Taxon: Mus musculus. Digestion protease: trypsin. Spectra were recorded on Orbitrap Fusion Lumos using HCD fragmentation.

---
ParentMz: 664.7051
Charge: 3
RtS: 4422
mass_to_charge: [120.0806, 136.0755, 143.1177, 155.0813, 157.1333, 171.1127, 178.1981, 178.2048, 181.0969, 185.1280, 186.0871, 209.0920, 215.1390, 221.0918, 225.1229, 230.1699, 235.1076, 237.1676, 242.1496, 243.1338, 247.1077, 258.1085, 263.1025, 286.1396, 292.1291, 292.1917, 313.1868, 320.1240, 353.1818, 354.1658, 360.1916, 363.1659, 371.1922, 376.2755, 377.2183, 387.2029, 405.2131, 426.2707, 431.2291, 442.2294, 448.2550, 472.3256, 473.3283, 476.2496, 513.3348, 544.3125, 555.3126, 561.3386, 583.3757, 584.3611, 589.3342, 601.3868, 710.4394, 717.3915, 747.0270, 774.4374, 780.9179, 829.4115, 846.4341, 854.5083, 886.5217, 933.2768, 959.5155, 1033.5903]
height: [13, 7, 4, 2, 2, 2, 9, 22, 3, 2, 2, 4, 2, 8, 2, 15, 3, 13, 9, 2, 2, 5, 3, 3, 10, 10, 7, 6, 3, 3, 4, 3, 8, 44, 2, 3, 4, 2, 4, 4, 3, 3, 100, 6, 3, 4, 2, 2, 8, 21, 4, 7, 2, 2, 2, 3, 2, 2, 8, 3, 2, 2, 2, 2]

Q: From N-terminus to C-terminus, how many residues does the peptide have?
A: Peptide length = 16 residues.

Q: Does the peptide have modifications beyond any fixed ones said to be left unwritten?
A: Yes, the peptide has a TMT 6/10/11-plex tag on K16.

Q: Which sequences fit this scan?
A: YGALALQEIFDGIQPK[+229.1629]
P(correct): 0.99

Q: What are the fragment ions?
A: immonium F 120.0806, immonium Y 136.0755, internal-GI-CO 143.1177, internal-AL-CO 157.1333, internal-GI 171.1127, internal-AL 185.1280, internal-EI-CO 215.1390, b2 221.0918, internal-EI-H2O 225.1229, tag ion 230.1699, internal-FD-CO 235.1076, y2^2+ 237.1676, internal-LQ 242.1496, internal-EI 243.1338, internal-QE 258.1085, internal-FD 263.1025, internal-DGI 286.1396, b3 292.1291, internal-ALQ 313.1868, internal-FDG 320.1240, internal-LQE-H2O 353.1818, internal-LQE 371.1922, y1 376.2755, a4 377.2183, b4-H2O 387.2029, b4 405.2131, internal-LALQ 426.2707, internal-ALQE 442.2294, a5 448.2550, y2 473.3283, b5 476.2496, a6 561.3386, y3-H2O 583.3757, y3-NH3 584.3611, b6 589.3342, y3 601.3868, b7 717.3915, b8-NH3 829.4115, b8 846.4341, y6 886.5217, b9 959.5155, y7 1033.5903

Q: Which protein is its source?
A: Exportin-2 (Cse1l, Q9ERK4), residues 801 to 816.

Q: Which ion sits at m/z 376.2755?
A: The ion y1 gives the peak at m/z 376.2755; it corresponds to the last residue (K), charge 1+.

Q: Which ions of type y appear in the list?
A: y1, y2, y3, y6 and y7.